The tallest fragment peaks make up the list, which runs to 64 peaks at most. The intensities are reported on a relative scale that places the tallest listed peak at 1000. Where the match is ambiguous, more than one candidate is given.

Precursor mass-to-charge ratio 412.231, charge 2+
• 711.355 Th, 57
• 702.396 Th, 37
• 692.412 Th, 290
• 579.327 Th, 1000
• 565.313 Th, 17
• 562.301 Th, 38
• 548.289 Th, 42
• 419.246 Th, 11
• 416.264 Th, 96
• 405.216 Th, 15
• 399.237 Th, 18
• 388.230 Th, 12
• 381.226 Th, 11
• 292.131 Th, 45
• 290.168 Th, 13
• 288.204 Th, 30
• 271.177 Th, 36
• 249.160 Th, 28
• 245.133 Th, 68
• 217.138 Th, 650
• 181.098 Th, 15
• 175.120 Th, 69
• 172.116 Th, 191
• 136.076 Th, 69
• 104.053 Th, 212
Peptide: MIAGYLR [toss-up]
Peak labels: [(175.12, "y1+"), (288.20, "y2+"), (579.33, "y5+"), (290.17, "y5++"), (692.41, "y6+"), (245.13, "b2+"), (271.18, "y2-NH3+"), (562.30, "y5-NH3+"), (217.14, "a2+"), (292.13, "internal AGY"), (405.22, "internal IAGY"), (104.05, "Imm-M"), (136.08, "Imm-Y")]

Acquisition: The specimen is from Acididesulfobacillus acetoxydans. Acididesulfobacillus acetoxydans, an acidophilic sulfate reducer, was grown with nitrate or sulfate as electron acceptor to find enzymes of dissimilatory nitrate reduction to ammonium. Comparative proteomics of four biological replicates per condition was performed. Sample conditions: strain: DSM 29876; material: cells; medium: anoxic basal medium with glycerol and yeast extract; time: mid-exponential phase; treatment: sulfate as electron acceptor (20 mM sulfate). The protease here was trypsin. MS instrument: Orbitrap Exploris 480 | fragmentation: HCD.